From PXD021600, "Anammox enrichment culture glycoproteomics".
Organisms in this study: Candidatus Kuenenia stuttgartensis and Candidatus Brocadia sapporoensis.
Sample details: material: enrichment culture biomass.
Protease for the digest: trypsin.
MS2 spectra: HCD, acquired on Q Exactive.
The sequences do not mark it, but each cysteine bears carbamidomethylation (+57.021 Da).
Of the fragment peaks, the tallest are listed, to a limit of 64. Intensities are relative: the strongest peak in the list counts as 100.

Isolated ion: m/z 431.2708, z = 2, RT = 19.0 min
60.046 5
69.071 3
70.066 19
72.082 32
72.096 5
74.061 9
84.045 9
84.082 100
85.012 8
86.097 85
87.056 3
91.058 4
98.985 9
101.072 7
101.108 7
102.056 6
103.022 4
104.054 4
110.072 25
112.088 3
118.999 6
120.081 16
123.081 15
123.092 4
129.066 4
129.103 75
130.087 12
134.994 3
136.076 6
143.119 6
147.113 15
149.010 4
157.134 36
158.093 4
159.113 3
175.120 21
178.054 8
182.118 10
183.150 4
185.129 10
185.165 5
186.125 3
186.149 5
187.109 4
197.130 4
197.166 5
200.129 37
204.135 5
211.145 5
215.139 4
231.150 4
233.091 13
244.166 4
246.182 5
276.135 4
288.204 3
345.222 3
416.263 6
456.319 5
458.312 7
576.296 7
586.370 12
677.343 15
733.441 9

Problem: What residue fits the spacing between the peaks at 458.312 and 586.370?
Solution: With a residue mass of 128.059, glutamine (Q) matches the gap of 128.058.

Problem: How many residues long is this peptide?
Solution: Length: 7 residues.

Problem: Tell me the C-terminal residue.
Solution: Arginine (R).

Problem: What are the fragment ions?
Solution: 175.120 (y1 +R), 345.222 (y3 +VA), 458.312 (y4 +I), 586.370 (y5 +Q), 733.441 (y6 +F), 158.093 (y1-NH3), 101.108 (a1), 72.082 (imm V), 84.045 (imm Q-NH3), 84.082 (imm K-NH3), 86.097 (imm L/I), 101.072 (imm Q), 112.088 (imm R-NH3), 120.081 (imm F)

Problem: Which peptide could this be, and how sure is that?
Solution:
1) KFQIVAR, 0.99

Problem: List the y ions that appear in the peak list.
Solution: y1, y3, y4, y5 and y6.